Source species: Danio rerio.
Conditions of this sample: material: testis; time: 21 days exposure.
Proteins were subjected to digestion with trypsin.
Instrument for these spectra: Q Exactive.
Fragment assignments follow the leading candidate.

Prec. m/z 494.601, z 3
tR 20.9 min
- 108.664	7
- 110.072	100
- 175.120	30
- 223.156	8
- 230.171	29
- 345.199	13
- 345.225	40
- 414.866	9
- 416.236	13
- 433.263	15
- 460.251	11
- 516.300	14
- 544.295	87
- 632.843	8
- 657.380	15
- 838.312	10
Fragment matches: 110.072 (imm. H), 175.120 (y1), 230.171 (tag ion), 345.199 (b1), 345.225 (y3), 416.236 (b2), 460.251 (y4), 516.300 (a3), 544.295 (b3), 657.380 (b4)
Candidate: [TMT6plex]-DAQLHLDDAVR 0.99
Mods: a TMT 6/10/11-plex tag on the N-terminus; Formula: C60[13C]4H105N18[15N]O21; Bonds covered: 7 of 10; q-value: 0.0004; Precursor neutral mass: 1480.781 Da; Stretches of unproven order: H5-D7, A9-V10